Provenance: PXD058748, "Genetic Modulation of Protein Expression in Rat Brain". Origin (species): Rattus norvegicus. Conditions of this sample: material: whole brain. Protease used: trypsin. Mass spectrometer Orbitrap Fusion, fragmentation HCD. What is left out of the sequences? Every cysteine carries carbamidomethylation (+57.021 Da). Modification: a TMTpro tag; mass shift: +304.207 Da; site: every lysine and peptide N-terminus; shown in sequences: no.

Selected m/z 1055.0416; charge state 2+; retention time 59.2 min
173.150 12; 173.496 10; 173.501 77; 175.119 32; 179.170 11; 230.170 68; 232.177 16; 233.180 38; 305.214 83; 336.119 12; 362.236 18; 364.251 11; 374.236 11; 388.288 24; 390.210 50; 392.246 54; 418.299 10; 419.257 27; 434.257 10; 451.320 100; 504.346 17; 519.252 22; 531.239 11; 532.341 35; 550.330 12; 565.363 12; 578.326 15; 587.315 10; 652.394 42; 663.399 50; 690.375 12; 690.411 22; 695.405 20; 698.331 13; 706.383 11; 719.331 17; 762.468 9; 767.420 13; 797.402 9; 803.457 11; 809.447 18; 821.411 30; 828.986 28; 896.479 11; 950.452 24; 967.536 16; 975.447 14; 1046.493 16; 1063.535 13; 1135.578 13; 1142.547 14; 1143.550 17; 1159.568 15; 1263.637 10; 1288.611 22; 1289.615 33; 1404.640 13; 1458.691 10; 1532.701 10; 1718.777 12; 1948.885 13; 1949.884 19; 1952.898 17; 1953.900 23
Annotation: y1 +K 451.320; y2 +N 565.363; y3 +S 652.394; y4 +D 767.420; y6 +SL 967.536; b1 +G 362.236; b2 +G 419.257; b3 +L 532.341; b4 +Y 695.405; b5 +N 809.447; b6 +S 896.479; b8 +MD 1142.547; a3 504.346; intact tag 305.214; b8 13C 1143.550
Peptide call: GGLYNSMDSLDSNK
Match probability: 0.99
Runners-up: none close
Elemental formula: C77[13C]14H147N19[15N]4O31S
Mass error: -0.9 ppm
Explained intensity: 31%
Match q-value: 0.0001
Measured neutral mass: 2108.069 Da
Residues the ladder does not order: M7-D8, S9-L10